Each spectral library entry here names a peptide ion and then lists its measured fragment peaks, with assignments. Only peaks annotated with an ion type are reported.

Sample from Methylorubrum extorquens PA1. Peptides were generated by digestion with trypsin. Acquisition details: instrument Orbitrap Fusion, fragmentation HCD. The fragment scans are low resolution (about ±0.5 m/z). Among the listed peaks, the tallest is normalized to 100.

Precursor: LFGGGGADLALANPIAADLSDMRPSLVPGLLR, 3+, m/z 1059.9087
- 120.23 (6) "immonium F"
- 233.08 (14) "a2"
- 261.10 (5) "b2"
- 542.27 (6) "b7-H2O"
- 555.29 (4) "y5"
- 560.44 (3) "b7"
- 620.08 (28) "y11²⁺"
- 657.32 (5) "b8-H2O"
- 675.41 (9) "b8"
- 676.40 (4) "b8 iso1"
- 777.72 (22) "y14²⁺"
- 788.47 (3) "b9"
- 859.43 (8) "b10"
- 860.49 (3) "b10 iso1"
- 870.67 (12) "y16²⁺"
- 906.31 (13) "y17²⁺"
- 951.73 (5) "y9"
- 972.56 (3) "b11"
- 1011.41 (97) "y19²⁺"
- 1068.40 (62) "y20²⁺"
- 1103.94 (100) "y21²⁺"
- 1160.47 (88) "y22²⁺"
- 1196.00 (75) "y23²⁺"
- 1238.79 (8) "y11"
- 1239.92 (6) "y11 iso1"
- 1252.61 (25) "y24²⁺"
- 1310.08 (30) "y25²⁺"
- 1345.49 (10) "y26²⁺"
- 1459.62 (9) "y30²⁺"
Estimated probability: 0.99